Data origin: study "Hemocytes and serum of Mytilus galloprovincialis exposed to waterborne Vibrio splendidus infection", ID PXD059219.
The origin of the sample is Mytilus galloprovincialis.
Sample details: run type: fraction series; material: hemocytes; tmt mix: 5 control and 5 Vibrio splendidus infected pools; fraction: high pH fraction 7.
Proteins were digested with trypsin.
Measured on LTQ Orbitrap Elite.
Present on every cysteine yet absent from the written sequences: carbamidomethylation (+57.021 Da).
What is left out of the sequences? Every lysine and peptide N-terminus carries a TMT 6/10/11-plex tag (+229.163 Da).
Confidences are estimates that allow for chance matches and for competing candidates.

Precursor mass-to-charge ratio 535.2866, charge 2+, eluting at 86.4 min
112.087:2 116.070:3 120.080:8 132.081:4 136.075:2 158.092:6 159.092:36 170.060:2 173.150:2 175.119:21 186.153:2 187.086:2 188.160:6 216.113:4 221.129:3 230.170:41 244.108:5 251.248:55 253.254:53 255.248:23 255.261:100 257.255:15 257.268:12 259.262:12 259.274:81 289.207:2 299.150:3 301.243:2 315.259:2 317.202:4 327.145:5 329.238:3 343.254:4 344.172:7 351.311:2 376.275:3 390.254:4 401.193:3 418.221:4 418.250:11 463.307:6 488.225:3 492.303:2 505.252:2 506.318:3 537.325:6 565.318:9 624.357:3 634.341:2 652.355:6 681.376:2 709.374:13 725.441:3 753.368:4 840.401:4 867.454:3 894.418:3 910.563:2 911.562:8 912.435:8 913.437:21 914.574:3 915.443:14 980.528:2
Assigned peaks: 230.170 cleaved tag; 159.092 immonium W; 175.119 y1+; 709.374 b5+; 418.250 b2+; 565.318 b3+; 120.080 immonium F; 344.172 y2-NH3+; 158.092 y1-NH3+; 537.325 a3+; 652.355 b4+; 418.221 y3+; 390.254 a2+; 317.202 b1+; 753.368 y6+; 401.193 y3-NH3+; 488.225 y4-NH3+; 624.357 a4+; 505.252 y4+; 634.341 b4-H2O+; 112.087 immonium R-NH3; 289.207 a1+; 681.376 a5+
Peptide: STFSGWR
Confidence: near certain, 99%
Modified residues: only the fixed ones
Calculated monoisotopic mass: 1068.5555 Da
Precursor error: +2.9 ppm
Protein: Putative C1q domain containing protein MgC1q9 (MgC1q9, F0V446)
Protein positions: 163-169
Observed mass: 1068.559 Da
Order taken from the database: none